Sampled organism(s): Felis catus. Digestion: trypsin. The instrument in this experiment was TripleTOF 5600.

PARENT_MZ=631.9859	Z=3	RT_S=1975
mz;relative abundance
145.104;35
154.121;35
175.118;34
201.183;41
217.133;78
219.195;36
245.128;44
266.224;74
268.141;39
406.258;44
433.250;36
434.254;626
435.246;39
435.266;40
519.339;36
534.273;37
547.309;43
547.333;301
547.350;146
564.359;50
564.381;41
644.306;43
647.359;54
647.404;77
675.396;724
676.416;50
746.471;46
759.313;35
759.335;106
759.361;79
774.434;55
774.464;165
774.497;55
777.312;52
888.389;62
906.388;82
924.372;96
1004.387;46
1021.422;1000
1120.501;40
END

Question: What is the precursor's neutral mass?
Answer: 1892.936 Da; that is (m/z − 1.00728) times 3.

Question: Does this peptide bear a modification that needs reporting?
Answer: Yes, modified as follows: an iTRAQ 8-plex tag on the N-terminus.

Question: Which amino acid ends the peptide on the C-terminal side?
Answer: The residue is aspartate (D).

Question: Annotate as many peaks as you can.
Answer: y6 at 777.312; y7 at 924.372; y8 at 1021.422; y9 at 1120.501; b1 at 434.254; b2 at 547.333; b3 at 675.396; b4 at 774.464; y8-NH3 at 1004.387; a1 at 406.258; a2 at 519.339; a3 at 647.404; a4 at 746.471; int(PF-CO) at 217.133; int(PF) at 245.128

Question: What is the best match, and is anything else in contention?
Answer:
  (itraq8)-EIQVVPFQRDDED (near certain, 99%)

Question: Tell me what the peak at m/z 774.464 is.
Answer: Peak m/z 774.464 -> b4: the first 4 residues (EIQV), charge 1+.